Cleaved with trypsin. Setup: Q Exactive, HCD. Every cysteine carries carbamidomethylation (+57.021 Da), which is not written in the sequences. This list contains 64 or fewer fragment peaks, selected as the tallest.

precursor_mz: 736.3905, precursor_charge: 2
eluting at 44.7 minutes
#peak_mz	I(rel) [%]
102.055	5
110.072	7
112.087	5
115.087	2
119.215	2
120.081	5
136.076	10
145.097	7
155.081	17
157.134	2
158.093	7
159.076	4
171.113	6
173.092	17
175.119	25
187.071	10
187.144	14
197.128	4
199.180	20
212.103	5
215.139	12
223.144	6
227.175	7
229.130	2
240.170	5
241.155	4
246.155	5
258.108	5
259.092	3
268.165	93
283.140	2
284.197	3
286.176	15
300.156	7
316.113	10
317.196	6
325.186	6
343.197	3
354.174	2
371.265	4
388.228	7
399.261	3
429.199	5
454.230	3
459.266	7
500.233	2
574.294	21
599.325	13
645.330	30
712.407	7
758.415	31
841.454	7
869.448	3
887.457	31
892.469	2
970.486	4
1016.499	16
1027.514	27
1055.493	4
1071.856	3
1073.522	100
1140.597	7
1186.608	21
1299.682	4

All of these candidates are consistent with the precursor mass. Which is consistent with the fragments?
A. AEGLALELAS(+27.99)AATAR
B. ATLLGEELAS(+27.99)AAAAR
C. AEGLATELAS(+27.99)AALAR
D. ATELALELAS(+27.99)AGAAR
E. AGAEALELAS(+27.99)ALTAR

It is B, ATLLGEELAS(+27.99)AAAAR. Matched b and y ions per candidate: 3 for A, 16 for B, 3 for C, 7 for D and 2 for E.

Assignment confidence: fairly high
Peak identities: 102.055 immonium E, 112.087 immonium R-NH3, 145.097 a2, 155.081 b2-H2O, 158.093 y1-NH3, 159.076 GE-CO internal, 171.113 LG internal, 173.092 b2, 175.119 y1, 187.071 GE internal, 187.144 TL-CO internal, 197.128 TL-H2O internal, 199.180 LL-CO internal, 215.139 TL internal, 227.175 LL internal, 229.130 y2-NH3, 246.155 y2, 258.108 AS(+27.99)A internal, 259.092 EE internal, 268.165 b3-H2O, 284.197 LLG internal, 286.176 b3, 300.156 LGE internal, 316.113 GEE internal, 317.196 y3, 371.265 a4, 388.228 y4, 399.261 b4, 429.199 LGEE internal, 459.266 y5, 574.294 y6, 645.330 y7, 758.415 y8, 869.448 y9-H2O, 887.457 y9, 1016.499 y10, 1073.522 y11, 1186.608 y12, 1299.682 y13